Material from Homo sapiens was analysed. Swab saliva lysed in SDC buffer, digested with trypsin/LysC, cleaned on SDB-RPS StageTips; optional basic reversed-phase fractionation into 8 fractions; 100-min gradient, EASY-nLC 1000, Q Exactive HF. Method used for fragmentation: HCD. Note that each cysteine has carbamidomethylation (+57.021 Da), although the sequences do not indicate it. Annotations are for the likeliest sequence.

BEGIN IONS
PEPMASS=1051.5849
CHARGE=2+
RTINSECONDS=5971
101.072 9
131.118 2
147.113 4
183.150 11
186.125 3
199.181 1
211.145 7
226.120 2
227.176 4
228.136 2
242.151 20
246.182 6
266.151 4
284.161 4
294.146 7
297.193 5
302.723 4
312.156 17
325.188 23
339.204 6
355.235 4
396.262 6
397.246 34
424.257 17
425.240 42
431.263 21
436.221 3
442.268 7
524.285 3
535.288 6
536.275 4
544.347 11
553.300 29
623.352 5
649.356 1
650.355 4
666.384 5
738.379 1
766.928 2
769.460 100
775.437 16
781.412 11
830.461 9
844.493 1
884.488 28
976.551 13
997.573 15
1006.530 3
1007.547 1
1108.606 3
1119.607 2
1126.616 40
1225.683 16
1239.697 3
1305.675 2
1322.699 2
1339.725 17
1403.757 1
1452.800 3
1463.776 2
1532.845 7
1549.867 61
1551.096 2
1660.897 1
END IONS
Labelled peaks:
| m/z | ion |
|---|---|
| 147.113 | y1 |
| 246.182 | y2 |
| 431.263 | y4 |
| 544.347 | y5 |
| 769.460 | y7 |
| 884.488 | y8 |
| 997.573 | y9 |
| 1126.616 | y10 |
| 1225.683 | y11 |
| 1339.725 | y12 |
| 1452.800 | y13 |
| 1549.867 | y14 |
| 775.437 | y14^2+ |
| 312.156 | b3 |
| 425.240 | b4 |
| 553.300 | b5 |
| 650.355 | b6 |
| 976.551 | b9 |
| 1108.606 | y10-18 |
| 1322.699 | y12-17 |
| 1532.845 | y14-17 |
| 766.928 | y14-17^2+ |
| 1660.897 | y15-17 |
| 830.461 | y15-18^2+ |
| 294.146 | b3-18 |
| 535.288 | b5-18 |
| 536.275 | b5-17 |
| 284.161 | a3 |
| 397.246 | a4 |
| 183.150 | PL-28 internal |
| 199.181 | LL-28 internal |
| 211.145 | PL internal |
| 226.120 | QP internal |
| 227.176 | LL internal |
| 228.136 | LN internal |
| 242.151 | LQ internal |
| 325.188 | PLN internal |
| 339.204 | LQP internal |
| 355.235 | LLQ internal |
| 424.257 | PLNV internal |
| 442.268 | SLLQ internal |
| 524.285 | PQIGQ internal |
| 623.352 | PQIGQV internal |
| 666.384 | PLNVEI internal |
| 101.072 | imm. Q |
First choice: [Gln->pyro-Glu]-QSLLQPLNVEIDPQIGQVK
Probability: 99%
Modified residues: cyclisation to pyroglutamate on the N-terminus; Theoretical neutral mass: 2101.1419 Da; Explained intensity: 92%; Cleavages seen: 14 of 18; Order not shown by the fragments: Q1-L3, P13-Q14, G16-Q17